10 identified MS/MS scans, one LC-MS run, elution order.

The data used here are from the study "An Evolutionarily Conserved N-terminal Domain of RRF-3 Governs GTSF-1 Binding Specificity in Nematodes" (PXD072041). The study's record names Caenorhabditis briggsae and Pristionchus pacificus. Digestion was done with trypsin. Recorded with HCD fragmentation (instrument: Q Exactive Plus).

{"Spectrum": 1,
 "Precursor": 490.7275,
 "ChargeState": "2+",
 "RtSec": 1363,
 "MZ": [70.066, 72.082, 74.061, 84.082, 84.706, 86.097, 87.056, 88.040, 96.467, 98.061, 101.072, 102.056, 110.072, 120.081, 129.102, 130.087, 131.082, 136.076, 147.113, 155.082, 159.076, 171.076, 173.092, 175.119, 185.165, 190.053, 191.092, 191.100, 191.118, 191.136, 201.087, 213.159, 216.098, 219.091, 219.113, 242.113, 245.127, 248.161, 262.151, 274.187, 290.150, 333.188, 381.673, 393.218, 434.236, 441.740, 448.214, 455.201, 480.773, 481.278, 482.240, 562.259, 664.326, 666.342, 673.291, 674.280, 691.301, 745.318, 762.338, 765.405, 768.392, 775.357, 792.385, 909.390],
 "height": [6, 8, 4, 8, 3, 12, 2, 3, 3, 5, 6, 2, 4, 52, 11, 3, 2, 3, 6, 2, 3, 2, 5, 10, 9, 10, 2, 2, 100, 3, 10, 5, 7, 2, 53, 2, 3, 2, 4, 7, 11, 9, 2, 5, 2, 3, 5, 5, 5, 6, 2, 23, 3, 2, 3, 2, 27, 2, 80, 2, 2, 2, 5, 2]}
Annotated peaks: 191.118 -> a2 | 762.338 -> y7 | 219.113 -> b2 | 120.081 -> Imm-F | 691.301 -> y6 | 562.259 -> y5 | 290.150 -> b3 | 201.087 -> int(AE) | 175.119 -> y1 | 333.188 -> y3 | 216.098 -> y4-NH3++ | 173.092 -> int(AE-CO) | 448.214 -> y4 | 262.151 -> y2 | 159.076 -> int(AS) | 673.291 -> y6-H2O | 245.127 -> y2-NH3 | 88.040 -> Imm-D | 87.056 -> Imm-N | 102.056 -> Imm-E | 745.318 -> y7-NH3 | 381.673 -> y7++ | 674.280 -> y6-NH3 | 131.082 -> int(AS-CO)
Best candidate: AFAENDASR
Reliability: 0.99
Calculated mass: 979.4359 Da
Precursor mass error: +4.6 ppm
Share of listed intensity explained: 71%
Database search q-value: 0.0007
From protein: Uncharacterized protein (WBGene00097349, A0A2A6CXU2)

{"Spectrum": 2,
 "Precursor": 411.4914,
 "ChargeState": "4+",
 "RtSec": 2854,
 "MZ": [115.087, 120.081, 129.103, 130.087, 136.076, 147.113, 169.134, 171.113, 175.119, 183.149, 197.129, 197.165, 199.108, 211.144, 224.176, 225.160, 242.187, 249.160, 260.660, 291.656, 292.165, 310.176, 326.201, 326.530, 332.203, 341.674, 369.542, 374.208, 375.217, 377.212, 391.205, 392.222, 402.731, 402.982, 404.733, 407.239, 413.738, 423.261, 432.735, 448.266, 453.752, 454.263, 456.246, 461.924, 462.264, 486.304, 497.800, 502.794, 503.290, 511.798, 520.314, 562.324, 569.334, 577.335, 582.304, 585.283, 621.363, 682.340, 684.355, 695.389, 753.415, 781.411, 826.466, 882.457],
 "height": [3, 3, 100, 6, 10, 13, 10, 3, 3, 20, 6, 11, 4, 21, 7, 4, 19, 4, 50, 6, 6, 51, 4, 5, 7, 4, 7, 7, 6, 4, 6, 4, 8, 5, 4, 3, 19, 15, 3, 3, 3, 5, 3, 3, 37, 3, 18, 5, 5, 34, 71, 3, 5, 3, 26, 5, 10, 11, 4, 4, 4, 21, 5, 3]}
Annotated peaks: 129.103 -> y1-H2O | 520.314 -> y4 | 310.176 -> y2 | 260.660 -> y4++ | 462.264 -> b8++ | 511.798 -> b9++ | 211.144 -> int(LP) | 183.149 -> int(LP-CO) | 242.187 -> b2 | 413.738 -> b7++ | 423.261 -> y3 | 147.113 -> y1 | 682.340 -> int(PTEKEP) | 169.134 -> int(PV-CO) | 621.363 -> y5 | 136.076 -> Imm-Y | 224.176 -> b2-H2O | 374.208 -> int(PIY) | 197.129 -> int(PV) | 292.165 -> y2-H2O | 130.087 -> y1-NH3 | 375.217 -> b10+++ | 826.466 -> b7 | 503.290 -> y4-NH3 | 569.334 -> b5 | 502.794 -> b9-H2O++ | 199.108 -> int(PT) | 225.160 -> b2-NH3 | 404.733 -> b7-H2O++ | 453.752 -> b8-NH3++ | 171.113 -> int(PT-CO) | 407.239 -> prec-NH3++++ | 562.324 -> b10++ | 456.246 -> int(PTEK)
Best candidate: KLPTEKEPVTPIYK
Reliability: 0.99
Calculated mass: 1641.9342 Da
Precursor mass error: +1.4 ppm
Share of listed intensity explained: 75%
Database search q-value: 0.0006

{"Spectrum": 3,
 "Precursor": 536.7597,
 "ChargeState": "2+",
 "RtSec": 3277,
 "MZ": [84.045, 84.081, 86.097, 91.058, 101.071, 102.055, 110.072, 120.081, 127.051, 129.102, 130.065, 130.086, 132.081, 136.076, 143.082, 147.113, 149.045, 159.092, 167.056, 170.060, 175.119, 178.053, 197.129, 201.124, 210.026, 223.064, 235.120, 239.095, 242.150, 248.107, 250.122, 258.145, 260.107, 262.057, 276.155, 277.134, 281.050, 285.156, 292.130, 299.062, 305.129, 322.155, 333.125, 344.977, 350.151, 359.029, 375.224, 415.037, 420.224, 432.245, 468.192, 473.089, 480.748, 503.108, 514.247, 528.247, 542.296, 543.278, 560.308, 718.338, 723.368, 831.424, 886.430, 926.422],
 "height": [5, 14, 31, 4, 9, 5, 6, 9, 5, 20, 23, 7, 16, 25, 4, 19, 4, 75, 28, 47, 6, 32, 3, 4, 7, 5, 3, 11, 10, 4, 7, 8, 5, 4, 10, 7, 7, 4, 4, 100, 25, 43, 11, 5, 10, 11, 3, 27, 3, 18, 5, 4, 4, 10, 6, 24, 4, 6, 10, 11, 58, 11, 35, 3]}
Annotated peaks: 159.092 -> Imm-W | 723.368 -> y6 | 322.155 -> a2 | 886.430 -> y7 | 136.076 -> Imm-Y | 528.247 -> prec-NH3++ | 129.102 -> y1-H2O | 147.113 -> y1 | 432.245 -> y4 | 84.081 -> Imm-K-NH3 | 276.155 -> y2 | 560.308 -> y5 | 350.151 -> b2 | 101.071 -> Imm-Q | 258.145 -> y2-H2O | 130.086 -> y1-NH3 | 543.278 -> y5-NH3 | 84.045 -> Imm-E-H2O | 102.055 -> Imm-E | 285.156 -> int(QGV) | 542.296 -> y5-H2O | 375.224 -> y3
Best candidate: WYYQGVEK
Reliability: 0.99
Calculated mass: 1071.5025 Da
Precursor mass error: +2.1 ppm
Share of listed intensity explained: 44%
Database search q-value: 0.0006
From protein: Myo-2 (WBGene00116910, A0A2A6D0B2)

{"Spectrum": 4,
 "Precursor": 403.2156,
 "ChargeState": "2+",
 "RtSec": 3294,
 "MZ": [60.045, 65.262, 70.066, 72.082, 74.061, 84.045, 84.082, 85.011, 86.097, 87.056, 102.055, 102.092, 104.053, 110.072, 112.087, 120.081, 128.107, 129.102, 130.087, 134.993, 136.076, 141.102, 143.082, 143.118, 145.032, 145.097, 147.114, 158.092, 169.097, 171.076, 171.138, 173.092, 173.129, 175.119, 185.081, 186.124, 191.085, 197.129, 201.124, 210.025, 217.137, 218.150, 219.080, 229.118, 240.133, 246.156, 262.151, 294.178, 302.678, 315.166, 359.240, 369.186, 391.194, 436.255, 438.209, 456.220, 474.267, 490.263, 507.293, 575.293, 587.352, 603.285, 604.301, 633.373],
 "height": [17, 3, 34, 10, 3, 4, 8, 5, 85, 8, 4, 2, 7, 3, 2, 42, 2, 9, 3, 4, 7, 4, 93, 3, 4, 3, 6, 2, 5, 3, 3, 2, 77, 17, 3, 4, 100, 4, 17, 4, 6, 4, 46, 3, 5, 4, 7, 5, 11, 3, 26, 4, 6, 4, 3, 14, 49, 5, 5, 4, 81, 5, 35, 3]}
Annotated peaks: 191.085 -> a2 | 86.097 -> Imm-L/I | 587.352 -> y5 | 474.267 -> y4 | 219.080 -> b2 | 359.240 -> y3 | 60.045 -> a1 | 175.119 -> y1 | 201.124 -> int(ID-CO) | 104.053 -> Imm-M | 294.178 -> y5++ | 246.156 -> y2 | 229.118 -> int(ID) | 112.087 -> Imm-R-NH3 | 158.092 -> y1-NH3
Best candidate: SMIDIAR
Reliability: 0.98
Calculated mass: 804.4164 Da
Precursor mass error: +0.3 ppm
Share of listed intensity explained: 48%
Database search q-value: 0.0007
From protein: T-complex protein 1 subunit gamma (WBGene00112162, A0A2A6B7H4)

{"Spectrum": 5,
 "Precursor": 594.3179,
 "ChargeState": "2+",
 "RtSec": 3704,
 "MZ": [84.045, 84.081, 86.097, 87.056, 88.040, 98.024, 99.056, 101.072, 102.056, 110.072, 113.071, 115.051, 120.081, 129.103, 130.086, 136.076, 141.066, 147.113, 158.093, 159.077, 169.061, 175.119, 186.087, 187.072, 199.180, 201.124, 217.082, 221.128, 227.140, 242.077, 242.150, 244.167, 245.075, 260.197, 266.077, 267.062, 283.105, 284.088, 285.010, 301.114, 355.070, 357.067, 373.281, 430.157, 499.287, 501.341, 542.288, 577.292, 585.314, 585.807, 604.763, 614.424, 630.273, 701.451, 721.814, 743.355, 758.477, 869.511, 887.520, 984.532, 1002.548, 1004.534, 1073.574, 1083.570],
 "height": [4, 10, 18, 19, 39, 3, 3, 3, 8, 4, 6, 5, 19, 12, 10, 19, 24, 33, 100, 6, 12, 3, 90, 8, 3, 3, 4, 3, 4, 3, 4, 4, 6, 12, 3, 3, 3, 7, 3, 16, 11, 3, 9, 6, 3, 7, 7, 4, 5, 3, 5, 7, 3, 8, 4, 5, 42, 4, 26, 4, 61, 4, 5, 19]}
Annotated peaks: 158.093 -> a2 | 186.087 -> b2 | 1002.548 -> y9 | 758.477 -> y7 | 88.040 -> Imm-D | 147.113 -> y1 | 887.520 -> y8 | 87.056 -> a1 | 86.097 -> Imm-L/I | 301.114 -> b3 | 129.103 -> y1-H2O | 260.197 -> y2 | 169.061 -> b2-NH3 | 130.086 -> y1-NH3 | 84.081 -> Imm-K-NH3 | 373.281 -> y3 | 102.056 -> Imm-E | 187.072 -> int(AD) | 701.451 -> y6 | 501.341 -> y4 | 614.424 -> y5 | 284.088 -> b3-NH3 | 245.075 -> int(DE) | 430.157 -> b4 | 159.077 -> int(AD-CO) | 585.314 -> prec-H2O++ | 242.150 -> int(LQ) | 984.532 -> y9-H2O | 869.511 -> y8-H2O | 217.082 -> int(DE-CO) | 84.045 -> Imm-E-H2O | 101.072 -> Imm-Q | 201.124 -> int(SL) | 283.105 -> b3-H2O | 585.807 -> prec-NH3++
Best candidate: NADEGSLQLIK
Reliability: 0.99
Calculated mass: 1186.6194 Da
Precursor mass error: +1.6 ppm
Share of listed intensity explained: 77%
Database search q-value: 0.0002
From protein: Dolichyl-diphosphooligosaccharide--protein glycosyltransferase 48 kDa subunit (WBGene00112368, A0A2A6D3I9)

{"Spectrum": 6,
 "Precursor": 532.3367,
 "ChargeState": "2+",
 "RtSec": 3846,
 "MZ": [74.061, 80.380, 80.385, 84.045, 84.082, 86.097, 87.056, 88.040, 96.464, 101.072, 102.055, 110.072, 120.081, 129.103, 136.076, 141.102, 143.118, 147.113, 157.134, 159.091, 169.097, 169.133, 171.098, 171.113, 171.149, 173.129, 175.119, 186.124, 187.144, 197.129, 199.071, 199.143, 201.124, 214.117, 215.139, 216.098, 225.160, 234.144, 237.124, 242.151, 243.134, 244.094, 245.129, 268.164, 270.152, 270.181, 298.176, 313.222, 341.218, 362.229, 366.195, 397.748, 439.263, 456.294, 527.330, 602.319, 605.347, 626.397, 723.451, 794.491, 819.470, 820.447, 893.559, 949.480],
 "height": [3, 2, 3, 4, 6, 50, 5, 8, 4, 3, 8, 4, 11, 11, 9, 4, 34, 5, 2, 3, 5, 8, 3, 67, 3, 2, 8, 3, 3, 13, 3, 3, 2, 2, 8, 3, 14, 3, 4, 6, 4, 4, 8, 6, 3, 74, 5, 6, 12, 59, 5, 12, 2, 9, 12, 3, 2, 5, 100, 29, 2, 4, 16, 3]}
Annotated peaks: 723.451 -> y7 | 270.181 -> b3 | 171.113 -> b2 | 362.229 -> y7++ | 86.097 -> Imm-L/I | 143.118 -> a2 | 794.491 -> y8 | 893.559 -> y9 | 197.129 -> int(PV) | 341.218 -> b4 | 527.330 -> y5 | 397.748 -> y8++ | 456.294 -> y4 | 175.119 -> y1 | 169.133 -> int(PV-CO) | 268.164 -> int(VAP) | 313.222 -> a4 | 626.397 -> y6 | 169.097 -> int(AP) | 141.102 -> int(AP-CO) | 171.149 -> int(VV-CO) | 199.143 -> int(VV) | 439.263 -> y4-NH3
Best candidate: AVVAPVAPLAR
Reliability: 0.99
Calculated mass: 1062.6550 Da
Precursor mass error: +3.6 ppm
Share of listed intensity explained: 74%
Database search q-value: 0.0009
From protein: Carbohydrate-binding protein (WBGene00109749, A0A2A6B4T7)

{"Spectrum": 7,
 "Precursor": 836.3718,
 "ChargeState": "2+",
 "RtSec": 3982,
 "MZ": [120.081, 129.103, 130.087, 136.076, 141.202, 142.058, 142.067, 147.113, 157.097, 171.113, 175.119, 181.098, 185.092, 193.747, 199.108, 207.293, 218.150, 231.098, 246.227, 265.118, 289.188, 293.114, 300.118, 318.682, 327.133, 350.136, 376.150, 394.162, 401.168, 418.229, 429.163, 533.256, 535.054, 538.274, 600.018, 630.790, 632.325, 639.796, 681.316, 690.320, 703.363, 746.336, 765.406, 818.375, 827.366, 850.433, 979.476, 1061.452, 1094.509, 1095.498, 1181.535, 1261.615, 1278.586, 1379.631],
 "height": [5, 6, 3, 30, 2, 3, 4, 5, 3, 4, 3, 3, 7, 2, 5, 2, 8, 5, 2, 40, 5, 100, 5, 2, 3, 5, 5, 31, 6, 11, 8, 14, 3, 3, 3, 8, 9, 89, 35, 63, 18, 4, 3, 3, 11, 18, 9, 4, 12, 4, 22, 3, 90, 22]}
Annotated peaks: 293.114 -> b2 | 1278.586 -> y12 | 639.796 -> y12++ | 690.320 -> y13++ | 265.118 -> a2 | 681.316 -> y13-H2O++ | 394.162 -> b3 | 136.076 -> Imm-Y | 1379.631 -> y13 | 1181.535 -> y11 | 703.363 -> y7 | 850.433 -> y8 | 533.256 -> y5 | 1094.509 -> y10 | 827.366 -> prec-H2O++ | 418.229 -> y4 | 632.325 -> y6 | 979.476 -> y9 | 429.163 -> int(PSDE) | 630.790 -> y12-H2O++ | 218.150 -> y2 | 185.092 -> int(PS) | 401.168 -> int(TPSD) | 129.103 -> y1-H2O | 231.098 -> int(ET) | 376.150 -> b3-H2O | 147.113 -> y1 | 120.081 -> Imm-F | 300.118 -> int(PSD) | 199.108 -> int(TP) | 289.188 -> y3 | 171.113 -> int(AV) | 746.336 -> y14-NH3++ | 130.087 -> y1-NH3 | 181.098 -> int(TP-H2O) | 157.097 -> int(PS-CO)
Best candidate: YETPSDEFAVDEAAK
Reliability: 0.99
Calculated mass: 1670.7312 Da
Precursor mass error: -1.3 ppm
Share of listed intensity explained: 93%
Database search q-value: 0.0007
From protein: glucuronosyltransferase (WBGene00104234, A0A2A6CYK2)

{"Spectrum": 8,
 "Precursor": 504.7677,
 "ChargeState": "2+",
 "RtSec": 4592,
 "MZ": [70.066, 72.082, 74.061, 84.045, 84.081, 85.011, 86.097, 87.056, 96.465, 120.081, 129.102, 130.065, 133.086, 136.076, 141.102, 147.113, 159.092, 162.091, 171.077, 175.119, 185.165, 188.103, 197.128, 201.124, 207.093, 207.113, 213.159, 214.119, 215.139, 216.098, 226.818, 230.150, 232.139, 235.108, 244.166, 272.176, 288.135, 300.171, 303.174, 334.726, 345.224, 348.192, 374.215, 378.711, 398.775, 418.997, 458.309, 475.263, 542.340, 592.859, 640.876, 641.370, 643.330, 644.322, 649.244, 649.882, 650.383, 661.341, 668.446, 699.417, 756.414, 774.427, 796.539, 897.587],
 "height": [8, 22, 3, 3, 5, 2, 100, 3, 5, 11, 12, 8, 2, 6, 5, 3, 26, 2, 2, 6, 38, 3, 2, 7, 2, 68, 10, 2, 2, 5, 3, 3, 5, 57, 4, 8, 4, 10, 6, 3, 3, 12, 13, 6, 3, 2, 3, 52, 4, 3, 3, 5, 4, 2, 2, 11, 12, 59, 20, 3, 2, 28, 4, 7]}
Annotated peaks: 86.097 -> Imm-L/I | 207.113 -> a2 | 661.341 -> y6 | 235.108 -> b2 | 475.263 -> y5 | 774.427 -> y7 | 159.092 -> Imm-W | 374.215 -> y4 | 348.192 -> b3 | 120.081 -> Imm-F | 300.171 -> int(LW) | 272.176 -> int(LW-CO) | 303.174 -> y3 | 175.119 -> y1 | 378.711 -> y7-H2O++ | 232.139 -> y2 | 288.135 -> int(WT) | 643.330 -> y6-H2O | 74.061 -> Imm-T | 756.414 -> y7-H2O
Best candidate: SFLWTAAGR
Reliability: 0.99
Calculated mass: 1007.5189 Da
Precursor mass error: +2.0 ppm
Share of listed intensity explained: 64%
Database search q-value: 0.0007
From protein: Adenylyl cyclase-associated protein (WBGene00273298, A0A2A6C6V5)
Probable second peptide in the scan: LVNTWTKPIIIGR (3+), giving 213.159 -> b2 | 345.224 -> y3 | 458.309 -> y4 | 668.446 -> y6 | 796.539 -> y7 | 897.587 -> y8

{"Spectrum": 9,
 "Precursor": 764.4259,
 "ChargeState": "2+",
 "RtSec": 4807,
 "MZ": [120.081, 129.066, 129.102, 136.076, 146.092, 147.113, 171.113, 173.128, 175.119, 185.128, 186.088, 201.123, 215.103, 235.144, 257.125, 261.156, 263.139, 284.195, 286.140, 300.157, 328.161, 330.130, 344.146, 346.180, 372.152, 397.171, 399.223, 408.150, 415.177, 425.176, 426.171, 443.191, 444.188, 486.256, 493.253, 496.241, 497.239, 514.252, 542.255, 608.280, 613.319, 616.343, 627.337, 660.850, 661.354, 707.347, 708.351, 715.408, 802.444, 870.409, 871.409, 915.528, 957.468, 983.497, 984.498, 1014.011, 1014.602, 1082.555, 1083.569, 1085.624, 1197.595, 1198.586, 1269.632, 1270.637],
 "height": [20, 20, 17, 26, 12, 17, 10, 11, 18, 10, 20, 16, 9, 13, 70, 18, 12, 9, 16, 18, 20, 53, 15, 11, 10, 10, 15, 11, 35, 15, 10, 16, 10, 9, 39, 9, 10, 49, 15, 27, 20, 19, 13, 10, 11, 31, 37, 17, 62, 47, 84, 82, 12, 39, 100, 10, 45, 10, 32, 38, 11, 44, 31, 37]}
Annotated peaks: 915.528 -> y8 | 802.444 -> y7 | 330.130 -> b3 | 514.252 -> b5 | 1014.602 -> y9 | 1085.624 -> y10 | 613.319 -> b6 | 616.343 -> y5 | 300.157 -> int(DLA) | 261.156 -> y2 | 129.102 -> y1-H2O | 715.408 -> y6 | 147.113 -> y1 | 399.223 -> int(DLAV) | 344.146 -> int(DDL) | 496.241 -> b5-H2O | 284.195 -> int(LAV) | 215.103 -> b2 | 486.256 -> a5
Best candidate: VDDLAVLSVNQINK
Reliability: 0.99
Calculated mass: 1526.8304 Da
Precursor mass error: +4.5 ppm
Share of listed intensity explained: 33%
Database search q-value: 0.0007
From protein: serine--tRNA ligase (WBGene00277652, A0A2A6BE67)
Probable second peptide in the scan: AGQADVLYVDFGNR (2+), giving 129.066 -> b2 | 175.119 -> y1 | 257.125 -> b3 | 328.161 -> b4 | 443.191 -> b5 | 493.253 -> y4 | 542.255 -> b6 | 608.280 -> y5 | 707.347 -> y6 | 870.409 -> y7 | 983.497 -> y8 | 1197.595 -> y10

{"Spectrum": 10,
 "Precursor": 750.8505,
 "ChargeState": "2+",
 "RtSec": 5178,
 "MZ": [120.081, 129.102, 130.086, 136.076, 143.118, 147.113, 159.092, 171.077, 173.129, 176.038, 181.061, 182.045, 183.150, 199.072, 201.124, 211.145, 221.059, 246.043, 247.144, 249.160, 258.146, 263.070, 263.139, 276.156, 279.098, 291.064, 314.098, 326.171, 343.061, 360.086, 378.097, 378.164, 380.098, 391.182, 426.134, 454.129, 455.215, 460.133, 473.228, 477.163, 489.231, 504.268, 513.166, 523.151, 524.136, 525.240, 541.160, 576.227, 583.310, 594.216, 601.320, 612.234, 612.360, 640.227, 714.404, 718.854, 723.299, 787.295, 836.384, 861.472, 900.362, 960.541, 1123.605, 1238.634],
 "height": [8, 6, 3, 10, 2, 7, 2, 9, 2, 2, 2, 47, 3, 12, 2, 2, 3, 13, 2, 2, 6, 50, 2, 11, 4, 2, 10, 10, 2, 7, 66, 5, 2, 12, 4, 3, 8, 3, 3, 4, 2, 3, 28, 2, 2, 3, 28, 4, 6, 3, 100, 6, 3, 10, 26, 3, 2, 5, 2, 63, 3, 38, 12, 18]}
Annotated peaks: 601.320 -> y5 | 378.097 -> b3 | 861.472 -> y7 | 263.070 -> b2 | 960.541 -> y8 | 513.166 -> a4 | 541.160 -> b4 | 714.404 -> y6 | 1238.634 -> y10 | 391.182 -> y3 | 1123.605 -> y9 | 199.072 -> b2-CH4SO | 276.156 -> y2 | 136.076 -> Imm-Y | 640.227 -> b5 | 326.171 -> int(PLD) | 314.098 -> b3-CH4SO | 120.081 -> Imm-F | 455.215 -> int(PLDE) | 360.086 -> b3-H2O | 147.113 -> y1 | 612.234 -> a5 | 583.310 -> y5-H2O | 129.102 -> y1-H2O | 258.146 -> y2-H2O | 787.295 -> b6 | 378.164 -> int(DYV) | 279.098 -> int(DY) | 477.163 -> b4-CH4SO | 426.134 -> int(M[Oxidation]DY) | 576.227 -> b5-CH4SO | 718.854 -> prec-CH4SO++ | 183.150 -> int(LP-CO) | 504.268 -> y4 | 130.086 -> y1-NH3 | 723.299 -> b6-CH4SO | 523.151 -> b4-H2O | 836.384 -> b7-CH4SO | 211.145 -> int(LP) | 263.139 -> int(YV) | 247.144 -> int(VF)
Best candidate: DM[Oxidation]DYVFLPLDEK
Reliability: 0.99
Calculated mass: 1499.6854 Da
Precursor mass error: +0.7 ppm
Share of listed intensity explained: 84%
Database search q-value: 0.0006